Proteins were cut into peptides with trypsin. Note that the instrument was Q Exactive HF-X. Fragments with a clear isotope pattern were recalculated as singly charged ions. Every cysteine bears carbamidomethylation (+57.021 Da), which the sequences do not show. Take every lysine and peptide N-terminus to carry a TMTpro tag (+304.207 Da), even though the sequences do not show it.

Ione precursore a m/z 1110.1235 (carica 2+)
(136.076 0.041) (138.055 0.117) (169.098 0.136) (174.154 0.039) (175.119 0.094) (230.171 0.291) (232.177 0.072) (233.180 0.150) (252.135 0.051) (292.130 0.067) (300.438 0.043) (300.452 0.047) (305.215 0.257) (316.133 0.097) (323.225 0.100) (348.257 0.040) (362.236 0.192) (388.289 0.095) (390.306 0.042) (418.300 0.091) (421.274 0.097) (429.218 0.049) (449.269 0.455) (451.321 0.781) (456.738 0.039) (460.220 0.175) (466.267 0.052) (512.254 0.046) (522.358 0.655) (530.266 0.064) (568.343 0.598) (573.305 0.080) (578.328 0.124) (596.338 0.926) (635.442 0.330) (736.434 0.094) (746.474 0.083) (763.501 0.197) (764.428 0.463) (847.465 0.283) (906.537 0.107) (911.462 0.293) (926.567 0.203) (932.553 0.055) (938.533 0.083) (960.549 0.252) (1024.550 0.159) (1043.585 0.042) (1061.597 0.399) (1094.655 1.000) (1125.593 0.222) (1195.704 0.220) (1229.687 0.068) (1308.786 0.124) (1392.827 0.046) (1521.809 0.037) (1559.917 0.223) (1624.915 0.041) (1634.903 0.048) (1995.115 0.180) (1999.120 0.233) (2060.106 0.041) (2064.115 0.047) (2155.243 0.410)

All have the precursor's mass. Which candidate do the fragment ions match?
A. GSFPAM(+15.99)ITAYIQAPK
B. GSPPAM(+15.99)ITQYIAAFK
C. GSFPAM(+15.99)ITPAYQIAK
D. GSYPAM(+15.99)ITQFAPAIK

C, peptide GSFPAM(+15.99)ITPAYQIAK.

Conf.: confident
Peak identities: 1094.655 is y7, 596.338 is b3, 451.321 is y1, 522.358 is y2, 568.343 is a3, 764.428 is b5, 449.269 is b2, 1061.597 is b8-CH4SO, 635.442 is y3, 911.462 is b6, 847.465 is b6-CH4SO, 305.215 is tag ion, 960.549 is b7-CH4SO, 1559.917 is y12-CH4SO, 1125.593 is b8, 1195.704 is y8, 926.567 is y5, 763.501 is y4, 362.236 is b1, 460.220 is internal PAYQ, 1024.550 is b7, 169.098 is internal PA, 578.328 is b3-H2O, 1308.786 is y9, 316.133 is internal PAM(+15.99), 421.274 is a2, 736.434 is a5, 746.474 is y4-NH3, 573.305 is internal PAYQI, 1229.687 is b10-CH4SO, 292.130 is internal YQ, 530.266 is internal PAM(+15.99)IT, 429.218 is internal PAM(+15.99)I, 136.076 is Imm-Y